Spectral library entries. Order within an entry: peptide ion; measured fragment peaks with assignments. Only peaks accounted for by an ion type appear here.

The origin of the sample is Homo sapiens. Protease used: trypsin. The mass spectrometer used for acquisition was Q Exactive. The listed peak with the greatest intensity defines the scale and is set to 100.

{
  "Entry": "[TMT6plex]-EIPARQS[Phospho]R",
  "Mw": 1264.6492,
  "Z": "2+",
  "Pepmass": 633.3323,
  "masses": [112.087, 157.108, 158.092, 175.119, 230.170, 244.140, 325.198, 331.217, 348.699, 359.212, 372.199, 398.747, 405.241, 444.301, 462.776, 472.296, 497.288, 584.343, 612.391, 640.386, 696.390, 779.464, 796.488, 809.476, 907.521],
  "heights": [26, 10, 8, 28, 44, 16, 13, 34, 7, 100, 11, 34, 10, 28, 15, 69, 23, 97, 7, 19, 15, 13, 8, 8, 7],
  "label": ["R-NH3 immonium", "y1-H2O+", "y1-NH3+", "y1+", "tag ion", "y2-H3PO4+", "internal PAR", "a1+", "y6-H3PO4++", "b1+", "y3-H3PO4+", "b5++", "y7-H3PO4++", "a2+", "b6++", "b2+", "b7-H3PO4++", "p-H3PO4++", "a4+", "b4+", "y6-H3PO4+", "b5-NH3+", "b5+", "y7-H3PO4+", "b6-NH3+"]
}
Confidence in the match: 99%

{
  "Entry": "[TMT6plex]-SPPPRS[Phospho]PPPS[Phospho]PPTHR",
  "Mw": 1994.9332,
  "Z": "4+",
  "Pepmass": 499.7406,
  "masses": [110.071, 112.087, 158.092, 175.119, 230.170, 289.207, 295.150, 304.168, 312.177, 317.202, 338.679, 382.733, 413.224, 414.254, 417.244, 465.771, 466.234, 492.267, 493.249, 510.277, 514.296, 563.285, 607.329, 646.324, 676.350, 773.402],
  "heights": [33, 11, 8, 50, 28, 8, 8, 5, 8, 53, 8, 28, 18, 12, 60, 52, 26, 13, 9, 100, 14, 6, 12, 5, 6, 11],
  "label": ["H immonium", "R-NH3 immonium", "y1-NH3+", "y1+", "tag ion", "a1+", "y2-NH3+", "y5++", "y2+", "b1+", "y6-H3PO4++", "b5++", "y3+", "b2+", "b6-H3PO4++", "b7-H3PO4++", "b6++", "y4-H2O+", "y4-NH3+", "y4+", "b8-H3PO4++", "b8++", "y5+", "b10-H3PO4++", "y6-H3PO4+", "y7-H3PO4+"]
}
Confidence in the match: 99%